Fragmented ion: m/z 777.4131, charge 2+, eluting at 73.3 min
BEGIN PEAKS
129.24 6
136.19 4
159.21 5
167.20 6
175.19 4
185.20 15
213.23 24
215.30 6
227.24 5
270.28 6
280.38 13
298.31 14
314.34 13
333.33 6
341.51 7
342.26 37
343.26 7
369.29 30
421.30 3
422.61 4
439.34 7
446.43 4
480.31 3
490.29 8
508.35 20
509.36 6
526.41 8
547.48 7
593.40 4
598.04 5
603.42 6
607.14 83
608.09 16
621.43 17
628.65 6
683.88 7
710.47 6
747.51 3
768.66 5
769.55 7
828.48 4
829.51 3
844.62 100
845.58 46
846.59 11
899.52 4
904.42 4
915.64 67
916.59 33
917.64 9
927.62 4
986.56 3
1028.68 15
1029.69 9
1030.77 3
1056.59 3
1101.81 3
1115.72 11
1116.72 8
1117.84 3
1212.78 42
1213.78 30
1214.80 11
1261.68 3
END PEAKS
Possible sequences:
1. (+26.02)-EGEPSIAPSLTLTGR: good
Precursor error: +1.3 ppm; Neutral mass: 1552.812 Da
Assigned peaks: 175.19 is y1; 185.20 is a2; 213.23 is b2; 215.30 is y2-NH3; 314.34 is a3; 333.33 is y3; 342.26 is b3; 421.30 is b4-H2O; 439.34 is b4; 446.43 is y4; 508.35 is b5-H2O; 509.36 is b5-H2O iso1; 526.41 is b5; 547.48 is y5; 607.14 is y12++; 621.43 is b6-H2O; 710.47 is b7; 747.51 is y7; 768.66 is precursor-H2O++; 844.62 is y8; 845.58 is y8 iso1; 915.64 is y9; 916.59 is y9 iso1; 1028.68 is y10; 1029.69 is y10 iso1; 1115.72 is y11; 1116.72 is y11 iso1; 1212.78 is y12; 1213.78 is y12 iso1

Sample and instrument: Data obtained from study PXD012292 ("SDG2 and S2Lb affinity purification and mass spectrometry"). Derived from Arabidopsis thaliana. Recorded for this sample: material: seedlings; time: 10 days old. Cleaved with trypsin. Analysis was carried out on Orbitrap Fusion. Fragment masses are of low resolution, good to about 0.5 m/z.